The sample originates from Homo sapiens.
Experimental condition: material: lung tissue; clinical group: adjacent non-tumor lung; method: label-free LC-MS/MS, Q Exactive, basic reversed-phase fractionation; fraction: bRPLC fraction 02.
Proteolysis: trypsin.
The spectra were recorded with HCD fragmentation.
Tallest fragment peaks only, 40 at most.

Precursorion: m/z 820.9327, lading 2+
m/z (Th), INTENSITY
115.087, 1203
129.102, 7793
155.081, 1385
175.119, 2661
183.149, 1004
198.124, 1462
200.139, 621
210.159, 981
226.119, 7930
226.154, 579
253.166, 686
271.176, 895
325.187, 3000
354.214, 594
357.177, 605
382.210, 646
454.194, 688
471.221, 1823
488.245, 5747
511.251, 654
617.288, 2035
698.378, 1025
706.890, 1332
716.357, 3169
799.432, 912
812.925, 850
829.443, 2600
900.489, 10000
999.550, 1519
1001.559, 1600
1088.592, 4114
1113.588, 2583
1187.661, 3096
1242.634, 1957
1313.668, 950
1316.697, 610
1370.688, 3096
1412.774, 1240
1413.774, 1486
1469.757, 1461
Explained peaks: 175.119 y(1), 253.166 b(2)-H2O, 271.176 b(2), 357.177 internal VGAE, 382.210 b(4)-NH3, 471.221 y(4)-NH3, 488.245 y(4), 511.251 b(5)-NH3, 617.288 y(5), 716.357 y(6), 829.443 y(7), 999.550 y(9), 1113.588 y(10), 1242.634 y(11), 1313.668 y(12), 1370.688 y(13), 1469.757 y(14)
First choice: (carb)-KVGAENVAIVEPSER, probability 99%
Modified residues: carbamylation on the N-terminus
Chemical formula: C69H117N21O25
Monoisotopic mass: 1639.8529 Da
Precursor mass error: -1.3 ppm
Matched intensity: 38%
Bond coverage: 11 of 14
Protein match: Sulfide:quinone oxidoreductase, mitochondrial (SQOR, Q9Y6N5)
Position in protein: 65-79
Measured neutral mass: 1639.851 Da
Residues the ladder does not order: V7-A8, P12-E14